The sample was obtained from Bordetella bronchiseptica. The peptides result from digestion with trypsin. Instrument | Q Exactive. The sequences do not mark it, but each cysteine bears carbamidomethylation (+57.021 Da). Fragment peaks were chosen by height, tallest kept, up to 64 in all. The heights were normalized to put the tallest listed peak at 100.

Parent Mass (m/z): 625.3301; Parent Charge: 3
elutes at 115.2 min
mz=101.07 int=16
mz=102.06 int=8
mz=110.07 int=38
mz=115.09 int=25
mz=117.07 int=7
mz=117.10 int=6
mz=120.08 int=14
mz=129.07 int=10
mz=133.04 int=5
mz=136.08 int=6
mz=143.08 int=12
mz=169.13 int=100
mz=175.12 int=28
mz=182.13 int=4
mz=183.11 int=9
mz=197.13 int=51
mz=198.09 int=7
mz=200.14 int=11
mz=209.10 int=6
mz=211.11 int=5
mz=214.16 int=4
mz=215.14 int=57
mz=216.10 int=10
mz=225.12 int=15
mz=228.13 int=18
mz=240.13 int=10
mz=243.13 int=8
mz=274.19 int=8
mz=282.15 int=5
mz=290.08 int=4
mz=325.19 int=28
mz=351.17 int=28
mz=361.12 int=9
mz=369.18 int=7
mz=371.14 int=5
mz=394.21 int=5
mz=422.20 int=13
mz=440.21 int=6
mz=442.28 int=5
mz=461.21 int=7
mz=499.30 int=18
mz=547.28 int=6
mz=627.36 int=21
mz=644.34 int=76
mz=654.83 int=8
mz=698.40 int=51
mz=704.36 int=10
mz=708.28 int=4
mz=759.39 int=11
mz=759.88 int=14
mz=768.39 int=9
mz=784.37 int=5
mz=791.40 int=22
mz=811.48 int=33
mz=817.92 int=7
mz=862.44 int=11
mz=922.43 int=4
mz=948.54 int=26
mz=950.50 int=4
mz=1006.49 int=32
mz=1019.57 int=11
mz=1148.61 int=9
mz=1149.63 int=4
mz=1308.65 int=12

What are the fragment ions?
175.12 is y1 | 442.28 is y4 | 499.30 is y5 | 627.36 is y6 | 698.40 is y7 | 811.48 is y8 | 948.54 is y9 | 1019.57 is y10 | 1308.65 is y12 | 654.83 is y12++ | 704.36 is y13++ | 768.39 is y14++ | 817.92 is y15++ | 143.08 is b2 | 240.13 is b3 | 759.39 is y14-H2O++ | 759.88 is y14-NH3++ | 115.09 is a2 | 325.19 is PVQ internal | 361.12 is CEA internal | 101.07 is imm Q | 102.06 is imm E | 110.07 is imm H | 133.04 is imm C(cam)

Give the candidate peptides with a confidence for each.
1. AAPVQVCEAHLAQGGPIR | 99%